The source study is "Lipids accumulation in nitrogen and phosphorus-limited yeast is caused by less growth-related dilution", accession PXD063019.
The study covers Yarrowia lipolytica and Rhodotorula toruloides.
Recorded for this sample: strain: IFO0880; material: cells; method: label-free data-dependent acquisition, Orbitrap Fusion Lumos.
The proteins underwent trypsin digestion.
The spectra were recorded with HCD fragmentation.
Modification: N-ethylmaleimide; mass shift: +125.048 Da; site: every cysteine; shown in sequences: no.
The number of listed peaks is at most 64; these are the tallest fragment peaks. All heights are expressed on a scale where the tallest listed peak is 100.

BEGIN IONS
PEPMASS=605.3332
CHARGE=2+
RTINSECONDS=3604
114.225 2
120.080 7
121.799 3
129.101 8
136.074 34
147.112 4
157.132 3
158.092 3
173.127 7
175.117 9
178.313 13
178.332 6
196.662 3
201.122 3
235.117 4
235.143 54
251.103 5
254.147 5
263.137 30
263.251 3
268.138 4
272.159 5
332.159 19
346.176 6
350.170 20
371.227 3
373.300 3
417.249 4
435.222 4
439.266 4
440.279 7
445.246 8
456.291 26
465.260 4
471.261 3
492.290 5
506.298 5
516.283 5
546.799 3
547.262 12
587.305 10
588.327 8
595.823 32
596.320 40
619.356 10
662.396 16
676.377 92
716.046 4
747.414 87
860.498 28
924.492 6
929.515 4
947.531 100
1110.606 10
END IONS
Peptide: VYSLAGYPLAR
ID confidence: confident
Modifications: none; Molecular formula: C57H88N14O15; Monoisotopic mass: 1208.6554 Da; Mass error: -2.9 ppm; Matched intensity: 72%; Backbone bonds with an ion: 8 of 10; Organism: Rhodotorula toruloides; Measured neutral mass: 1208.652 Da
Interpreted peaks: 175.117 -> y1; 456.291 -> y4; 619.356 -> y5; 676.377 -> y6; 747.414 -> y7; 860.498 -> y8; 947.531 -> y9; 1110.606 -> y10; 263.137 -> b2; 350.170 -> b3; 158.092 -> y1-NH3; 439.266 -> y4-NH3; 929.515 -> y9-H2O; 465.260 -> y9-H2O(2+); 546.799 -> y10-H2O(2+); 332.159 -> b3-H2O; 445.246 -> b4-H2O; 516.283 -> b5-H2O; 235.143 -> a2; 173.127 -> SL-CO internal; 201.122 -> SL internal; 251.103 -> YS internal; 254.147 -> SLA-H2O internal; 272.159 -> SLA internal; 435.222 -> YSLA internal; 136.074 -> Y immonium
Another precursor seems to contribute: QRFDGILFGR, 2+, precursor 604.83. Ions: 492.290 -> y4; 547.262 -> b4; 662.396 -> y6; 924.492 -> y8